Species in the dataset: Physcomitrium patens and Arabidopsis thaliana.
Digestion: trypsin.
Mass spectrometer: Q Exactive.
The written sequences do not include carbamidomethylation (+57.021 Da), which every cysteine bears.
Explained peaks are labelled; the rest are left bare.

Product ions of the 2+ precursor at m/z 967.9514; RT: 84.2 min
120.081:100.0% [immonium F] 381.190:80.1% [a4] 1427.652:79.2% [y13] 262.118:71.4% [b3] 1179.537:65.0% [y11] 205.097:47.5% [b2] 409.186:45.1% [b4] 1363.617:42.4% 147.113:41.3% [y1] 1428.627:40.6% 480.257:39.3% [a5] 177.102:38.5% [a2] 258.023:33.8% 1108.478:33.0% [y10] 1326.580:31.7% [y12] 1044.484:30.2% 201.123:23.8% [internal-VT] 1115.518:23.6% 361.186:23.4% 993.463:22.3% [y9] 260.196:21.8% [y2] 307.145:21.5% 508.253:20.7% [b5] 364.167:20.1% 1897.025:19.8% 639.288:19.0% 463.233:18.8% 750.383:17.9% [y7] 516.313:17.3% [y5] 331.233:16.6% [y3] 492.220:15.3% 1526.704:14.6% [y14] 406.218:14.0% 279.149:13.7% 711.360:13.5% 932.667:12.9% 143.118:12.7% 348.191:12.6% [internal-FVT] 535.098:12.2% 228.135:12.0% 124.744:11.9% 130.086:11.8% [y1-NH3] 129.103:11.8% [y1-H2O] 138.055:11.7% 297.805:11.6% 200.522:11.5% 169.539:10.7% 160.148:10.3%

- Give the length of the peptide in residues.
  Residues: 18.

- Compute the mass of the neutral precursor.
  It is 1933.888 Da, since (m/z − 1.00728) × 2 gives that value.

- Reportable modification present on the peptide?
  Yes, this peptide has oxidation on M13.

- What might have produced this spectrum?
  GFGFVTFADENSM[+15.9949]NAAIK
ID confidence: 0.99